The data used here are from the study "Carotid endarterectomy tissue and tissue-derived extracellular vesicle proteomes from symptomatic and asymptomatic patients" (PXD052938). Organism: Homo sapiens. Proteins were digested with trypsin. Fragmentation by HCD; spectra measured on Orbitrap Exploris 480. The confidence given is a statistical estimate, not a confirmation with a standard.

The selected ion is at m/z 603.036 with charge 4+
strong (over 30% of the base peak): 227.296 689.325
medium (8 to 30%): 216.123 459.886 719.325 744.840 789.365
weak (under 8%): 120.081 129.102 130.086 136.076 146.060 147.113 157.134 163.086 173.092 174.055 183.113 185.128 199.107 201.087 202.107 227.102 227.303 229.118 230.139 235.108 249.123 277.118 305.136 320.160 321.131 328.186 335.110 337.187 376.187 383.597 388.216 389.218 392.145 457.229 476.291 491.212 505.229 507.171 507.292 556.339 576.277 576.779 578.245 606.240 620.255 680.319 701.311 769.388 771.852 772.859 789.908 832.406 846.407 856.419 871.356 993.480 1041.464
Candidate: IDFEDVIAEPEGTHSFDGIW(+3.99)K
Estimated probability: 90%
Chemical formula: C109H157N25O37; Backbone bonds with an ion: 14 of 20; Protein match: Caveolin-1 (CAV1, Q03135); Observed mass: 2408.115 Da; Stretches of unproven order: I1-D2, A8-E9, P10-E11, G12-T13, F16-D17, G18-I19
Annotation: 689.325 = y12++, 459.886 = y12+++, 719.325 = b6, 789.365 = y14++, 744.840 = y13-H2O++, 620.255 = b5, 507.171 = int DFED, 392.145 = int DFE, 680.319 = y12-H2O++, 229.118 = b2, 576.779 = y10++ 13C, 120.081 = imm(F), 337.187 = y2, 576.277 = y10++, 507.292 = y4, 832.406 = b7, 129.102 = y1-H2O, 130.086 = y1-NH3, 856.419 = y7, 993.480 = y8, 505.229 = b4, 328.186 = int DVI, 147.113 = y1, 491.212 = int FEDV, 376.187 = b3, 457.229 = int EDVI, 320.160 = y2-NH3, 701.311 = b6-H2O, 769.388 = y6